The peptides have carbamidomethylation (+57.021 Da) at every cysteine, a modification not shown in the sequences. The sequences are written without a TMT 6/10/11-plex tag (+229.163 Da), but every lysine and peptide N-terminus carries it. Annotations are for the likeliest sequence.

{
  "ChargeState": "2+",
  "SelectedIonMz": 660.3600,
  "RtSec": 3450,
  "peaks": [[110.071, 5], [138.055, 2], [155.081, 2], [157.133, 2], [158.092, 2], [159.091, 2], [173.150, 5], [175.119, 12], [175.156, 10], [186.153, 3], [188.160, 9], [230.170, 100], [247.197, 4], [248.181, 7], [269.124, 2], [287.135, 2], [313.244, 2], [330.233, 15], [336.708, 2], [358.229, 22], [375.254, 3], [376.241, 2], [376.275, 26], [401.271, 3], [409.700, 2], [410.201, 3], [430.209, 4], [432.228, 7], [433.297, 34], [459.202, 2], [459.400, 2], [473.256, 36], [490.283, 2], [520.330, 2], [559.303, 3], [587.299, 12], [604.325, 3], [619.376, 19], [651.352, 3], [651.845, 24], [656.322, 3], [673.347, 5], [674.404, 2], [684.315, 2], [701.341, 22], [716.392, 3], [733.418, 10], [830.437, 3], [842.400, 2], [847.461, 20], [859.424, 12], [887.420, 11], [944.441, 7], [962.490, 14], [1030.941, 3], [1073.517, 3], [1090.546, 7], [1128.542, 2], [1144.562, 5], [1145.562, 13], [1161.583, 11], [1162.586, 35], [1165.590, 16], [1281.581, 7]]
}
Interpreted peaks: 376.275 [y1+] | 433.297 [y2+] | 619.376 [y3+] | 733.418 [y4+] | 847.461 [y5+] | 962.490 [y6+] | 358.229 [b1+] | 473.256 [b2+] | 587.299 [b3+] | 701.341 [b4+] | 887.420 [b5+] | 944.441 [b6+] | 716.392 [y4-NH3+] | 830.437 [y5-NH3+] | 684.315 [b4-NH3+] | 330.233 [a1+] | 559.303 [a3+] | 673.347 [a4+] | 859.424 [a5+] | 651.352 [parent-H2O++] | 651.845 [parent-NH3++] | 159.091 [imm. W] | 230.170 [whole tag]
Putative peptide: QDNNWGK
Match confidence: secure, 99%
Modifications: only the fixed ones | Explained intensity: 65% | From protein: Galectin-3 (Lgals3, P16110) | Location: 191-197 | Species: Mus musculus | Observed mass: 1318.705 Da | Stretches of unproven order: none

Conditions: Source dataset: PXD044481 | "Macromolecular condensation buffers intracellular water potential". Source organism: Mus musculus. Experimental condition: material: primary lung fibroblasts; tmt channels: control, hypoosmotic, hyperosmotic, low temperature, high temperature (duplicates) mixed in one run. Proteins were cut into peptides with trypsin. Measured on Q Exactive (HCD).